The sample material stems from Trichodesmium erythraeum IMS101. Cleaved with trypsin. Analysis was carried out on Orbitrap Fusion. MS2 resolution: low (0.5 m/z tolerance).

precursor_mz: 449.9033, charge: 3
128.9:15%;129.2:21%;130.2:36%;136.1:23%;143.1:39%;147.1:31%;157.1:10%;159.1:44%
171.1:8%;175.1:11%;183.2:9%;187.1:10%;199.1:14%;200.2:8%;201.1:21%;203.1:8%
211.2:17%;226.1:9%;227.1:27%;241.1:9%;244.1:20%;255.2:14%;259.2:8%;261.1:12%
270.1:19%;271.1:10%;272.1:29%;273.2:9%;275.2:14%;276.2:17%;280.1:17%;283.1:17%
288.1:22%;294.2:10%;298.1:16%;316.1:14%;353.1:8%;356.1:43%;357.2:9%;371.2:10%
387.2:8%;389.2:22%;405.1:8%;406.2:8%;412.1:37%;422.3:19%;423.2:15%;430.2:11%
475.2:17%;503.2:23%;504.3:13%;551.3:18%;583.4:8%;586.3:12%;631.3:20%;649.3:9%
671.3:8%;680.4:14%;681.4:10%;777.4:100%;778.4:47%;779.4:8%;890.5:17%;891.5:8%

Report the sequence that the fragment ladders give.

The neutral mass of the precursor (m/z 449.9033, 3+) is 1346.688 Da.

y ladder as read from the C-terminus, with water plus a proton (19.018) as the base:
y1 147.1: +128.1 = K/Q
y2 275.2: +128.1 = K/Q
y3 422.3: +147.1 = F
y4 551.3: +129.0 = E
y5 680.4: +129.1 = E
y6 777.4: +97.0 = P
y7 890.5: +113.1 = L/I
Last y ion to whole peptide (MH+): 457.2 = a stretch of undetermined residues

b series read N-terminus first; origin at a proton (1.007):
b2 143.1: +142.1 = perhaps A + A
b3 272.1: +129.0 = E

The complement of y 890.5 lies 186.1 from b 272.1: W

Sequence with mass gaps: <142.1>EWLPEEF(K/Q)(K/Q). I and L are not distinguished.

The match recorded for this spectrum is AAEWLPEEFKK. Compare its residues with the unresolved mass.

142.1: AA, 142.074 by calculation
Total: 1346.687 Da calculated, 1346.688 Da from the precursor.

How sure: good, 95%
Interpreted peaks: 143.1 (b2); 147.1 (y1); 159.1 (W immonium); 244.1 (a3); 272.1 (b3); 275.2 (y2); 276.2 (y4++); 389.2 (y6++); 422.3 (y3); 430.2 (a4); 551.3 (y4); 680.4 (y5); 777.4 (y6); 778.4 (y6 isotope); 890.5 (y7); 891.5 (y7 isotope)